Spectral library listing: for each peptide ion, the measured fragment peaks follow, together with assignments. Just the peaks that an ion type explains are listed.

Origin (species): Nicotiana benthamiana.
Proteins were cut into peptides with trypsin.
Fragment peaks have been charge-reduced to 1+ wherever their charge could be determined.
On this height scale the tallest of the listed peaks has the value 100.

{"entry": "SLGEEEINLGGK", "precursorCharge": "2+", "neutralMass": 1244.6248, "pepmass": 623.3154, "peak_list": [[102.05,10,"E immonium"],[129.10,25,"y(1)-H2O"],[130.09,7,"y(1)-NH3"],[147.11,22,"y(1)"],[173.13,100,"a(2)"],[201.12,39,"b(2)"],[204.13,6,"y(2)"],[258.14,13,"b(3)"],[261.16,12,"y(3)"],[374.24,8,"y(4)"],[488.28,13,"y(5)"],[601.37,14,"y(6)"],[730.41,17,"y(7)"],[859.45,24,"y(8)"],[1045.51,86,"y(10)"]]}
ID confidence: 90%